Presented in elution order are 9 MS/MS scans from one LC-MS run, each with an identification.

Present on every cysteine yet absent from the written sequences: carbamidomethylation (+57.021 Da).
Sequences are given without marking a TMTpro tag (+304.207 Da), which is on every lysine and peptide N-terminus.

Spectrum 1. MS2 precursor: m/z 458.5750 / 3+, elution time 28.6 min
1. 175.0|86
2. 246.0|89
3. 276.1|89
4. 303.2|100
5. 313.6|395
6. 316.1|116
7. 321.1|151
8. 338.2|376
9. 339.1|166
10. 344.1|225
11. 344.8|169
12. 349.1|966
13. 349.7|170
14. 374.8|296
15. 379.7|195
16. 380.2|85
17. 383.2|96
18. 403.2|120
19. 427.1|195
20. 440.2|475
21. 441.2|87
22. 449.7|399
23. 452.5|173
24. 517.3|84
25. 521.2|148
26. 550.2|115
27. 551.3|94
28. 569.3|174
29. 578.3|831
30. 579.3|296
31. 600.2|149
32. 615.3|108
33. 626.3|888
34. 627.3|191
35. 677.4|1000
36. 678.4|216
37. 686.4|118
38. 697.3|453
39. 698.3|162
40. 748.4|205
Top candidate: TDGVAGEGHAR (high)
Calculated monoisotopic mass: 1372.7020 Da | Mass error: +0.9 ppm | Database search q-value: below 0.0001 | Protein's organism: Streptomyces formicae | Residues whose order the peaks leave open: T1-D2
Ions assigned: y1 +R 175.0, y2 +A 246.0, y3 +H 383.2, y4 +G 440.2, y5 +E 569.3, y6 +G 626.3, y6^2 313.6, y7 +A 697.3, y7^2 349.1, y9^2 +GV 427.1, b2 +TD 521.2, b3 +G 578.3, b4 +V 677.4, b5 +A 748.4, b5^2 374.8, b6^2 +G 403.2, y4 iso1 441.2, b3 iso1 579.3, y6 iso1 627.3, b4 iso1 678.4, y7 iso1 698.3

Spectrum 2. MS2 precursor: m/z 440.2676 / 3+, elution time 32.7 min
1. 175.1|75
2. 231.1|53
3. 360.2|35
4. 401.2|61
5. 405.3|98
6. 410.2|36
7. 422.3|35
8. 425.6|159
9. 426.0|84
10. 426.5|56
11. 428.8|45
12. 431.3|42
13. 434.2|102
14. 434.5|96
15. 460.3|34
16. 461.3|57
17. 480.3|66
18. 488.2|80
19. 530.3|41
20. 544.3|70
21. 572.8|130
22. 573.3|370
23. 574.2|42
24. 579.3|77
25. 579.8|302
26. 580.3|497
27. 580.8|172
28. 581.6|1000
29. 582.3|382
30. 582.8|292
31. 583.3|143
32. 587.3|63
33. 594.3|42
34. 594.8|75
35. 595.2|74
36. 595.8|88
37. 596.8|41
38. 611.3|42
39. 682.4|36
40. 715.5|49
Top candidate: RVTAVQQGR (fairly high)
Calculated monoisotopic mass: 1317.7802 Da | Mass error: +0.6 ppm | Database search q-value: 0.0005 | Protein's organism: Streptomyces formicae | Residues whose order the peaks leave open: V2-A4
Ions assigned: y1 +R 175.1, y3 +QG 360.2, y4 +Q 488.2, y5 +V 587.3, b1 +R 461.3, b6^2 480.3, b7^2 +Q 544.3, b8^2 +G 573.3, parent-18^3 434.5

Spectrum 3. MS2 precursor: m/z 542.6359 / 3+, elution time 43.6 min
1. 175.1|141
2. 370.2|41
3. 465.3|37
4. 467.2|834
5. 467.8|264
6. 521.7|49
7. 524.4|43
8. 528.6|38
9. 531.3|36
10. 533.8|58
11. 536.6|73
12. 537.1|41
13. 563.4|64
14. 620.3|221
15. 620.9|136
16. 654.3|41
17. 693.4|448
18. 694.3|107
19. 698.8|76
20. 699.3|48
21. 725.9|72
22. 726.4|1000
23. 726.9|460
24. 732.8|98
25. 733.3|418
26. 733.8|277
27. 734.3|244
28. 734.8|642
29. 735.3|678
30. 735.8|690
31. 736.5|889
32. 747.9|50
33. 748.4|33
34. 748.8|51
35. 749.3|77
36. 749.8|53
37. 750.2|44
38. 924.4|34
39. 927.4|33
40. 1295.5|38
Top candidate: CLDKNPDR (high)
Calculated monoisotopic mass: 1624.8852 Da | Mass error: +0.4 ppm | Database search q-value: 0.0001 | Protein's organism: Streptomyces formicae | Residues whose order the peaks leave open: L2-D3, P6-D7
Ions assigned: y1 +R 175.1, y5^2 467.2, b1 +C 465.3, b3 +LD 693.4, b4^2 +K 563.4, b5^2 +N 620.3, b7^2 +PD 726.4, y3-17 370.2, b3 iso1 694.3

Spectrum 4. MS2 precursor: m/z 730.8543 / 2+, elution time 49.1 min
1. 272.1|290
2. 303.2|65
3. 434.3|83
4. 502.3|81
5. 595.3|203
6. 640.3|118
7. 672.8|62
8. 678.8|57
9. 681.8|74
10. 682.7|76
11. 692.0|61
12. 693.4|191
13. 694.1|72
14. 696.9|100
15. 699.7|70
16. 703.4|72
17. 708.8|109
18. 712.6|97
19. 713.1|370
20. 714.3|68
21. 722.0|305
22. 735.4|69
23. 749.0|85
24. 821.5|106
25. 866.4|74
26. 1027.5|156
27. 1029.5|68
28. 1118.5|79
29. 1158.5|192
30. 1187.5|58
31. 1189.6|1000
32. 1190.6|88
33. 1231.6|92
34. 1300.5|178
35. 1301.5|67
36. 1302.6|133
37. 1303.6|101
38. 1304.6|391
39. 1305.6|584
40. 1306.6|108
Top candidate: EATEMYEAGR (high)
Calculated monoisotopic mass: 1459.6938 Da | Mass error: +0.2 ppm | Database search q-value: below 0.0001 | Protein's organism: Streptomyces formicae | Residues whose order the peaks leave open: A2-E4, A8-R10
Ions assigned: y3 +AGR 303.2, y5 +YE 595.3, y9 1027.5, b1 +E 434.3, b4 +ATE 735.4, b5 +M 866.4, b6 +Y 1029.5, b7 +E 1158.5, parent-18^2 722.0

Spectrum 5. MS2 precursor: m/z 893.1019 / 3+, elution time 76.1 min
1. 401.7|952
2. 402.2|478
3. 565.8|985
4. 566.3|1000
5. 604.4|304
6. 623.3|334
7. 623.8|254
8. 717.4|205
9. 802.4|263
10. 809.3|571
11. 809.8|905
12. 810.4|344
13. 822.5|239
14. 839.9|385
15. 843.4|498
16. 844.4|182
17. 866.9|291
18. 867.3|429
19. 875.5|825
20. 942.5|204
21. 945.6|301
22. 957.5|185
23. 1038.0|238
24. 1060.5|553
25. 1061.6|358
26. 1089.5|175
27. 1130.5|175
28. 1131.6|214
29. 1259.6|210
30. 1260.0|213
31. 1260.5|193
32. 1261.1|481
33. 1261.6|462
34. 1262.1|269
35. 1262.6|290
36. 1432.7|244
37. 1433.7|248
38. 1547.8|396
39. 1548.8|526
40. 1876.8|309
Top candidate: IADIIDDGAEDDGVGDGVEGERR (fairly high)
Calculated monoisotopic mass: 2676.2799 Da | Mass error: +1.5 ppm | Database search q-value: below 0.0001 | Protein's organism: Streptomyces formicae | Residues whose order the peaks leave open: I1-D3, I5-D6, G8-D11, G13-D16, G17-R23
Ions assigned: y7 802.4, y7^2 401.7, y11^2 565.8, y12^2 +D 623.3, y16^2 809.8, y17^2 +D 867.3, b3 +IAD 604.4, b4 +I 717.4, b6 +ID 945.6, b7 +D 1060.5, b11 1432.7, b12 +D 1547.8, y9-17 957.5, b14-18^2 843.4, a8 1089.5, y11 or y22^2 1130.5, b7 iso1 1061.6, b11 iso1 1433.7

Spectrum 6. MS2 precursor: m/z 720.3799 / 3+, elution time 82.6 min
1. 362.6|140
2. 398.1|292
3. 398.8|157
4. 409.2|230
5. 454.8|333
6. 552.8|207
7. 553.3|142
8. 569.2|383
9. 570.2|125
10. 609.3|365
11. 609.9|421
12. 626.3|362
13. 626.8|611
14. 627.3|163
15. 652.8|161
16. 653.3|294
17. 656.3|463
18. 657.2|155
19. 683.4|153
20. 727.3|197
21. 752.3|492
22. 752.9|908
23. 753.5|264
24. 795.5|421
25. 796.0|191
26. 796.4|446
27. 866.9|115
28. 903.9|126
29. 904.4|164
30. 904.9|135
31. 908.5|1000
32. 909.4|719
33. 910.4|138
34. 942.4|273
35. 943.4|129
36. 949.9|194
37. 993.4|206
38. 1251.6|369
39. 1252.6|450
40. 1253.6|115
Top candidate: GGAYAALPVISQASCFSR (high)
Calculated monoisotopic mass: 2158.1166 Da | Mass error: +0.6 ppm | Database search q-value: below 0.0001 | Protein's organism: Streptomyces formicae | Residues whose order the peaks leave open: G1-Y4, P8-V9
Ions assigned: y3 +FSR 409.2, y4 +C 569.2, y5 +S 656.3, y6 +A 727.3, y8 +SQ 942.4, y11 +PVI 1251.6, y11^2 626.8, b4 653.3, b6 +AA 795.5, b7 +L 908.5, b9^2 +PV 552.8, b10^2 +I 609.3, b11^2 +S 652.8, b13^2 +QA 752.9, b14^2 +S 796.4, b16^2 +CF 949.9, b17^2 +S 993.4, b15-18^2 866.9, y4 iso1 570.2, y5 iso1 657.2, b7 iso1 909.4, y8 iso1 943.4

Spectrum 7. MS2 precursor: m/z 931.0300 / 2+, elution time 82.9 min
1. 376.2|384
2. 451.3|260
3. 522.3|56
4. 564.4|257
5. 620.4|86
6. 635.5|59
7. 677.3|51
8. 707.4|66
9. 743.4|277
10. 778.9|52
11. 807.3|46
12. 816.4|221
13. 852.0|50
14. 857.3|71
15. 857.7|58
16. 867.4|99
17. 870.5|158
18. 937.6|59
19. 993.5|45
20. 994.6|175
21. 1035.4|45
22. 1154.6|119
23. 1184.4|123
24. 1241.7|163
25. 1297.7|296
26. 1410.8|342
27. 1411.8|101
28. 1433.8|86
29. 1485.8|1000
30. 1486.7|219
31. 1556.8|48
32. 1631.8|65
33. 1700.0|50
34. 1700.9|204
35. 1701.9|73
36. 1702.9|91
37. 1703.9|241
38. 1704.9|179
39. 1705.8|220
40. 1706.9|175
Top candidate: APFSCGPYILK (high)
Calculated monoisotopic mass: 1860.0465 Da | Mass error: -0.6 ppm | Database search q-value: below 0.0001 | Protein's organism: Streptomyces formicae | Residues whose order the peaks leave open: P2-F3, P7-Y8
Ions assigned: y1 +K 451.3, y2 +L 564.4, y3 +I 677.3, y5 +PY 937.6, y6 +G 994.6, y7 +C 1154.6, y8 +S 1241.7, y10 +PF 1485.8, y10^2 743.4, b1 +A 376.2, b3 +PF 620.4, b4 +S 707.4, b5 +C 867.4, b8 +GPY 1184.4, b9 +I 1297.7, b10 +L 1410.8, a7 993.5, b10 iso1 1411.8, y10 iso1 1486.7

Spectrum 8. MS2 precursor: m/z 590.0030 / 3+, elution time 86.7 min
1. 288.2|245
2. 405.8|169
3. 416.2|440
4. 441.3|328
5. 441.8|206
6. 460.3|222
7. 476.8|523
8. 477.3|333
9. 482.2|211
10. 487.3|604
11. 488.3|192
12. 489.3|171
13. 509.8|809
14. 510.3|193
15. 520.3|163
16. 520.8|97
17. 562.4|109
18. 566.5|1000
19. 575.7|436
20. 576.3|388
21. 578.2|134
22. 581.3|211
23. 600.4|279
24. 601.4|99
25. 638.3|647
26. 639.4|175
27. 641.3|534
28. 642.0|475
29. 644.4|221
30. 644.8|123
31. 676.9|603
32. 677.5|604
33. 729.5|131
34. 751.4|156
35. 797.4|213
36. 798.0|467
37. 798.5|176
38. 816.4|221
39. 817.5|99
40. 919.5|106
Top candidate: TFSIGAASELAQLR (fairly high)
Calculated monoisotopic mass: 1766.9851 Da | Mass error: +1.1 ppm | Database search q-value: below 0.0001 | Protein's organism: Streptomyces formicae | Residues whose order the peaks leave open: T1-A7
Ions assigned: y2 +LR 288.2, y3 +Q 416.2, y4 +A 487.3, y5 +L 600.4, y6 +E 729.5, y7 +S 816.4, b7^2 476.8, b8^2 +S 520.3, b10^2 +EL 641.3, b11^2 +A 676.9, b13^2 +QL 797.4, y4 iso1 488.3, y5 iso1 601.4, y7 iso1 817.5

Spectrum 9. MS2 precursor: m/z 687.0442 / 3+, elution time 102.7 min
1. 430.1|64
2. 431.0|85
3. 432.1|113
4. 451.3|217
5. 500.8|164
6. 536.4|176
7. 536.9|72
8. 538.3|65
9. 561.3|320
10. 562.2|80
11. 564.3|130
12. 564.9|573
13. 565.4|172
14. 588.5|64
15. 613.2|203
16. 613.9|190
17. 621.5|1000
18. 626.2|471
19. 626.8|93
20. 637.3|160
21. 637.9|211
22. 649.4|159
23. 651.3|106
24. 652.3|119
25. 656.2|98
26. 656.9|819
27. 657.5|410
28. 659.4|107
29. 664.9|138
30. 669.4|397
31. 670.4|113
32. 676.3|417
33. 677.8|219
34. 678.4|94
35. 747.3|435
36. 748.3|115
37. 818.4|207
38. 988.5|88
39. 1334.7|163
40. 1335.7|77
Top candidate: ALGIDLLAGLAADPECR (fairly high)
Calculated monoisotopic mass: 2058.1104 Da | Mass error: +0.2 ppm | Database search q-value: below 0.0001 | Protein's organism: Streptomyces formicae | Residues whose order the peaks leave open: A1-I4, D5-A8, P14-R17
Ions assigned: y4 561.3, y5 +D 676.3, y6 +A 747.3, y7 +A 818.4, y9 +GL 988.5, b4 659.4, b8^2 536.4, b9^2 +G 564.9, b10^2 +L 621.5, b11^2 +A 656.9, y4 iso1 562.2, y6 iso1 748.3

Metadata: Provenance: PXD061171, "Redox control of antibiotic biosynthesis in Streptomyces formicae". The sample was taken from Streptomyces formicae. The sample: material: whole-cell biomass; medium: SFM agar; time: 5 days growth. Proteins were digested with trypsin. The measurements used Orbitrap Eclipse as the mass spectrometer and CID for fragmentation. Low-resolution MS/MS; allow 0.5 m/z on fragment masses.